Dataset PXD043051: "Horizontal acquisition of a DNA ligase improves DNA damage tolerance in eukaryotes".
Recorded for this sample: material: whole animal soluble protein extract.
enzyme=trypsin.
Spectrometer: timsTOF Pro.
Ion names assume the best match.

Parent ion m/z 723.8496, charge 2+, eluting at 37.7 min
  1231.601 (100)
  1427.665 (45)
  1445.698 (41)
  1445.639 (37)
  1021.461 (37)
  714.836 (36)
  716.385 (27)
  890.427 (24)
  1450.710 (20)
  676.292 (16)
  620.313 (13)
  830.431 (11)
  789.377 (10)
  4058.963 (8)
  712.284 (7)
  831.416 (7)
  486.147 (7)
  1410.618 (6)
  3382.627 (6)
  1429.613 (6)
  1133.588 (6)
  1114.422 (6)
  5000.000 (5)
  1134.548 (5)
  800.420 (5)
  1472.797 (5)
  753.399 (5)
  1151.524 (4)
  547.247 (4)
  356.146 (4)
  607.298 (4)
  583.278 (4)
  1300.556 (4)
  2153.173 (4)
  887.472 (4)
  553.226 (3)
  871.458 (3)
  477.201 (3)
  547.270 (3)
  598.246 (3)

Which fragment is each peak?
547.247	y4
676.292	y5
789.377	y6
890.427	y7
1021.461	y8
1134.548	y9
1231.601	y10
607.298	y10-H2O^2
753.399	b7-H2O
714.836	prec-H2O^2

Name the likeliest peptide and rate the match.
SQPIMTLEEQDR
Match probability: 99%

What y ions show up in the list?
y4, y5, y6, y7, y8, y9 and y10.